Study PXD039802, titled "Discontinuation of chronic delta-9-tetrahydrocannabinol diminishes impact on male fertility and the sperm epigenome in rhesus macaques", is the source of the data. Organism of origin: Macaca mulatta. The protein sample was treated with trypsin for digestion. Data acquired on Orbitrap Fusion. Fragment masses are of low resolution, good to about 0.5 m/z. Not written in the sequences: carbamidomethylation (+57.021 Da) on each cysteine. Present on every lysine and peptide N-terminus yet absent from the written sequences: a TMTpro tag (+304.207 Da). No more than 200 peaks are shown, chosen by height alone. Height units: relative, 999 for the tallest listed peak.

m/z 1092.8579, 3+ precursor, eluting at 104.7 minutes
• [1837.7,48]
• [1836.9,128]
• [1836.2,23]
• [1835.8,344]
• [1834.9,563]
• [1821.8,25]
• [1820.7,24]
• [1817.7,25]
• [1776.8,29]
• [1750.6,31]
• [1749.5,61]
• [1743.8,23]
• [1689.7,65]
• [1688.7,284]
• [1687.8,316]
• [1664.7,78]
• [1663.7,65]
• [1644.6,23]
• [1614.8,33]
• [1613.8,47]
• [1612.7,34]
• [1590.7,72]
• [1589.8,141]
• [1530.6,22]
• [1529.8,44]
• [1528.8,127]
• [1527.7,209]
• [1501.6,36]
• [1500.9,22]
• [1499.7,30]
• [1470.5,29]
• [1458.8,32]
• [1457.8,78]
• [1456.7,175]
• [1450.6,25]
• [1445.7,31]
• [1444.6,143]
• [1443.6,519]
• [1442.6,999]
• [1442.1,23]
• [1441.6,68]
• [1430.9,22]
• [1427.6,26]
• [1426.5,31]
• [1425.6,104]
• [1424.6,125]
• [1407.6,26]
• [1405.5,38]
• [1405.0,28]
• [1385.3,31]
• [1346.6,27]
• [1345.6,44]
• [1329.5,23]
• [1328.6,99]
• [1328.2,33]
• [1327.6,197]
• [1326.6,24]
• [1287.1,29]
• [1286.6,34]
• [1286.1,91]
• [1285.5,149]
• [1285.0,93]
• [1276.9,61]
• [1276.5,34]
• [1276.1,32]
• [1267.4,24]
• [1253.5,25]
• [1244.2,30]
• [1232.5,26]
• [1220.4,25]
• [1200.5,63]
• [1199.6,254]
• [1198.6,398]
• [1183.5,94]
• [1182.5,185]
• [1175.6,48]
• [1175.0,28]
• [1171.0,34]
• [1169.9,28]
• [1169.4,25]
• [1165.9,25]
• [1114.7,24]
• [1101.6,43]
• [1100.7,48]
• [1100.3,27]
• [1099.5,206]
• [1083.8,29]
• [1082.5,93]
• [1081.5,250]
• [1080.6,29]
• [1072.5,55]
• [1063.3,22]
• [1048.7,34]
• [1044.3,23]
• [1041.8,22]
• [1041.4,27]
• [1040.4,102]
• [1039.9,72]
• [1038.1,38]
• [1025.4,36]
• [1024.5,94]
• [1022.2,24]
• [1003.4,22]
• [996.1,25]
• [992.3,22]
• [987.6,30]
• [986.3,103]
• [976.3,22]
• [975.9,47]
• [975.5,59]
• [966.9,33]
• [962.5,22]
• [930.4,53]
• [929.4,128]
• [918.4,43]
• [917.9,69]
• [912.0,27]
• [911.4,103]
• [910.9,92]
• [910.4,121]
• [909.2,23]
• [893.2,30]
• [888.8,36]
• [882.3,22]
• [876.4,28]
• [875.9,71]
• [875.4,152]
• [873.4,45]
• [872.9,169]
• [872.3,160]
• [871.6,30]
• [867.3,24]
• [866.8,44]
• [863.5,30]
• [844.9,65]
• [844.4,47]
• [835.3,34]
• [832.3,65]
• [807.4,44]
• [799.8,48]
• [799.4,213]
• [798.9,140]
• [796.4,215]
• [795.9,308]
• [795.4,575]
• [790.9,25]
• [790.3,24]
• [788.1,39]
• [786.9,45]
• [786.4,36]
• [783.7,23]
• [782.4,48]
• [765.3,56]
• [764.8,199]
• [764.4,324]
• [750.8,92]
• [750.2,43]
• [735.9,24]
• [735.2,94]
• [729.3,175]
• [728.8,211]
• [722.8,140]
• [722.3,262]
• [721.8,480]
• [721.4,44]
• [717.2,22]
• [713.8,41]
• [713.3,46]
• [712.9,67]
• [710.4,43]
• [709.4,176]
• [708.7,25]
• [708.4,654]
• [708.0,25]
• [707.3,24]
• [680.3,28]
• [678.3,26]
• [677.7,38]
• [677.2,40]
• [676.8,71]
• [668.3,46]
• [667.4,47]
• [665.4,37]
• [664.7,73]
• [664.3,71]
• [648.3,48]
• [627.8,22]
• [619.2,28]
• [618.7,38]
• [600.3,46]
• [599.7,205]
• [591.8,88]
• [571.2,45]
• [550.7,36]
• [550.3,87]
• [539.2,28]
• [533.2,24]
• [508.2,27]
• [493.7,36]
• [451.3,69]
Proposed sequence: YAQDFGLVEEACFPYTGNDSPCK (0.99)
Mods: only the fixed ones | Elemental formula: C133[13C]14H216N30[15N]4O46S2 | Share of listed intensity explained: 55% | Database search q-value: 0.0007 | Observed mass: 3275.552 Da
Fragment ions:
- y1, 451.3
- b2, 539.2
- b7^2, 550.3
- y8^2, 591.8
- b8^2, 599.7
- b3, 667.4
- y3, 708.4
- y10^2, 721.8
- b10^2, 728.8
- b11^2, 764.8
- b4, 782.4
- y4, 795.4
- y11^2, 795.9
- y12^2, 875.4
- y5, 910.4
- y13^2, 910.9
- b5, 929.4
- b5 13C, 930.4
- b6, 986.3
- y6, 1024.5
- y6 13C, 1025.4
- y15^2, 1040.4
- y7, 1081.5
- b7, 1099.5
- b7 13C, 1100.3
- y8, 1182.5
- y8 13C, 1183.5
- b8, 1198.6
- b8 13C, 1199.6
- b20^2, 1285.5
- b9, 1327.6
- y9, 1345.6
- y9 13C, 1346.6
- y10-H2O, 1424.6
- y10, 1442.6
- y10 13C, 1443.6
- b10, 1456.7
- b10 13C, 1457.8
- b11, 1527.7
- b11 13C, 1528.8
- y11, 1589.8
- y11 13C, 1590.7
- b12, 1687.8
- b12 13C, 1688.7
- b13, 1834.9
- b13 13C, 1835.8